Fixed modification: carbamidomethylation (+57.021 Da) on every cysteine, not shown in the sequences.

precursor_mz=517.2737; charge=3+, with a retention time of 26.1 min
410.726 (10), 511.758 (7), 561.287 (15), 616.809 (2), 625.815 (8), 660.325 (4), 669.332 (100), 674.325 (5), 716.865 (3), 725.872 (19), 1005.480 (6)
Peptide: VLSEVSDQTRYPR (99%)
Chemical formula: C66H108N20O23
Theoretical neutral mass: 1548.7896 Da
Matched intensity: 97%
Backbone bonds with an ion: 6 of 12
Observed mass: 1548.799 Da
Assigned peaks: y11^2 669.332; y12^2 725.872; y9^2 561.287; y6^2 410.726; y10^2 625.815; y8^2 511.758; y8-NH3 1005.480; y11-H2O^2 660.325; y12-H2O^2 716.865; y10-H2O^2 616.809

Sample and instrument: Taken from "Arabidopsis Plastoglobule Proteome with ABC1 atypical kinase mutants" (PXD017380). Biological source: Arabidopsis thaliana. Sample conditions: strain: Col-0; time: 2.5 weeks growth; medium: soil, 16 hour photoperiod. The enzyme used for digestion was trypsin. The spectra were recorded on Q Exactive.